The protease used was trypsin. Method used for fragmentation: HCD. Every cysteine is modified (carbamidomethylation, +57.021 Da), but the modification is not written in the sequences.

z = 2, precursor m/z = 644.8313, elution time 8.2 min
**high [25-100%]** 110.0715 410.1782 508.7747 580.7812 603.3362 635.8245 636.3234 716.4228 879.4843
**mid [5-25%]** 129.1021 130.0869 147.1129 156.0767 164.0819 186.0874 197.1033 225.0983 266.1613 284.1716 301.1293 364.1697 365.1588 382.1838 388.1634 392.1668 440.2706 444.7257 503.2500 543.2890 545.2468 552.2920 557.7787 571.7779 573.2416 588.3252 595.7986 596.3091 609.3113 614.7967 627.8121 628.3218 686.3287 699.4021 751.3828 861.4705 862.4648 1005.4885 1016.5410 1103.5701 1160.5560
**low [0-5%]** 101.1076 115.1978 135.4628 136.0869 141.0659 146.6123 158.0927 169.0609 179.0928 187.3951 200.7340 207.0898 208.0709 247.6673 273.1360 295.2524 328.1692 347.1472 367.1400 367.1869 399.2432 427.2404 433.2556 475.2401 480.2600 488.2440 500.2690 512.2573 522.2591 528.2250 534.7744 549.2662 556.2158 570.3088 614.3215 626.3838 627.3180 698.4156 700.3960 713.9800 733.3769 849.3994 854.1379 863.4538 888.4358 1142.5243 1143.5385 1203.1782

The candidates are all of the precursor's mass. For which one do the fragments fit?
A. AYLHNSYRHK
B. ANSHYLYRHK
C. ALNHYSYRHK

Which one? B, ANSHYLYRHK.

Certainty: firm
Ion assignments: 147.1129 -> y1 | 284.1716 -> y2 | 440.2706 -> y3 | 603.3362 -> y4 | 716.4228 -> y5 | 879.4843 -> y6 | 1016.5410 -> y7 | 508.7747 -> y7(2+) | 1103.5701 -> y8 | 552.2920 -> y8(2+) | 609.3113 -> y9(2+) | 186.0874 -> b2 | 410.1782 -> b4 | 573.2416 -> b5 | 686.3287 -> b6 | 1005.4885 -> b8 | 503.2500 -> b8(2+) | 571.7779 -> b9(2+) | 129.1021 -> y1-H2O | 130.0869 -> y1-NH3 | 266.1613 -> y2-H2O | 862.4648 -> y6-NH3 | 543.2890 -> y8-H2O(2+) | 169.0609 -> b2-NH3 | 392.1668 -> b4-H2O | 556.2158 -> b5-NH3 | 158.0927 -> a2 | 382.1838 -> a4 | 545.2468 -> a5 | 635.8245 -> precursor-H2O(2+) | 636.3234 -> precursor-NH3(2+) | 197.1033 -> internal SH-CO | 207.0898 -> internal SH-H2O | 225.0983 -> internal SH | 273.1360 -> internal HY-CO | 301.1293 -> internal HY | 388.1634 -> internal SHY | 433.2556 -> internal LYR | 101.1076 -> K immonium | 110.0715 -> H immonium